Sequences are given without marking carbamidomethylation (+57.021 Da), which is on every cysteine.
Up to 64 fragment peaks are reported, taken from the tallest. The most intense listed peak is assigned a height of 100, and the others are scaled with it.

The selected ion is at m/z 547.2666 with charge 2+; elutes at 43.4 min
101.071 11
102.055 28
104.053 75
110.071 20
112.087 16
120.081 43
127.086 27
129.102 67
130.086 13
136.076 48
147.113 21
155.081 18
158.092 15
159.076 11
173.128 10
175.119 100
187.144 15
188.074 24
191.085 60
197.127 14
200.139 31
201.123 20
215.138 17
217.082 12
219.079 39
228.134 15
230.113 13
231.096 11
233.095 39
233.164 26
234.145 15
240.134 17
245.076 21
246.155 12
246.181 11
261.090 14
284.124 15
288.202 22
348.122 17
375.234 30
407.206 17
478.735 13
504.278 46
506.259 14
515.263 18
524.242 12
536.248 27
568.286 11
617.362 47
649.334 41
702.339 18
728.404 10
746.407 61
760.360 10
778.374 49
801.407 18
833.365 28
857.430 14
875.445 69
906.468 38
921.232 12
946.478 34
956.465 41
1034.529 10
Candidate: M(+15.99)AEELESLR
Confidence: high
Elemental formula: C44H76N12O18S
Share of listed intensity explained: 43%
Cleavages seen: 8 of 8
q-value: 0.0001
Organism: Homo sapiens
Measured neutral mass: 1092.519 Da
Residues whose order the peaks leave open: none
Fragment ions:
175.119  y1
288.202  y2
375.234  y3
504.278  y4
617.362  y5
746.407  y6
875.445  y7
946.478  y8
219.079  b2
348.122  b3
158.092  y1-NH3
857.430  y7-H2O
155.081  b2-CH4SO
284.124  b3-CH4SO
191.085  a2
515.263  prec-CH4SO^2+
102.055  imm. E
104.053  imm. M
112.087  imm. R-NH3
Probably mixed in: MEDETQKELETMR [z=3] - b2 261.090, y3 407.206, y4 536.248, y5 649.334, y6 778.374, y7 906.468, y8 1034.529

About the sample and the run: Sample source (organism): Homo sapiens. Sample details: strain: VCaP; material: prostate cancer cell line. The proteins had been digested by trypsin. The instrument was Q Exactive Plus, and the fragmentation method was HCD.